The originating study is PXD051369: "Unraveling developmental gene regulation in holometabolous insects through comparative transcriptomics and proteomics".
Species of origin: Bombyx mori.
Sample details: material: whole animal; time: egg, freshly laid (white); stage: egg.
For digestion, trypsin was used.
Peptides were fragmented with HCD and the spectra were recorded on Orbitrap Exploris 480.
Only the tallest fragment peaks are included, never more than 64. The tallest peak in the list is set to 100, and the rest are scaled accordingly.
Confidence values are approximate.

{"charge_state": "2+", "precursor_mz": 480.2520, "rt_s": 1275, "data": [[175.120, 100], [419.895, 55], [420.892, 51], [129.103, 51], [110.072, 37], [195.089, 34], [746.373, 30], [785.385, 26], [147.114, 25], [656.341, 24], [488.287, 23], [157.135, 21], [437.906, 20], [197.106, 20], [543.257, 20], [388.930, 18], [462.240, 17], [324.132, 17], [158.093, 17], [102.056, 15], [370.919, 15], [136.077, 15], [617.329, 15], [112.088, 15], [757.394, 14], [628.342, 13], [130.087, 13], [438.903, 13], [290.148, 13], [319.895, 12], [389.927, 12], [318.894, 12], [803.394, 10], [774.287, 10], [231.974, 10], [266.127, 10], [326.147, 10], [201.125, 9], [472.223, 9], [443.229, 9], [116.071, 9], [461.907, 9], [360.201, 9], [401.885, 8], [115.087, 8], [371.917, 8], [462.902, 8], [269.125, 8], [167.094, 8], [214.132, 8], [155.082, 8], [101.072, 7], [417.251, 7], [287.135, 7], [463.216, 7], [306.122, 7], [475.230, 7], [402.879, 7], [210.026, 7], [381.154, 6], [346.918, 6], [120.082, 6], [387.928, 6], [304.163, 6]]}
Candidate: GREEALER 0.99
Precursor mass error: +6.5 ppm
Explained intensity: 37%
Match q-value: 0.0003
Protein match: Phosphatidylinositol-3-phosphatase SAC1 (A0A8R2R6M3)
Protein positions: 314-321
Stretches of unproven order: G1-R2
Fragment ions: y1 175.120; y6 746.373; b7 785.385; b6 656.341; y4 488.287; b2-NH3 197.106; b5 543.257; y1-NH3 158.093; immonium E 102.056; y5 617.329; immonium R-NH3 112.088; a7 757.394; a6 628.342; b3-NH3 326.147; b4 472.223; y7-NH3++ 443.229; b2 214.132; y3 417.251; y2-NH3 287.135; y2 304.163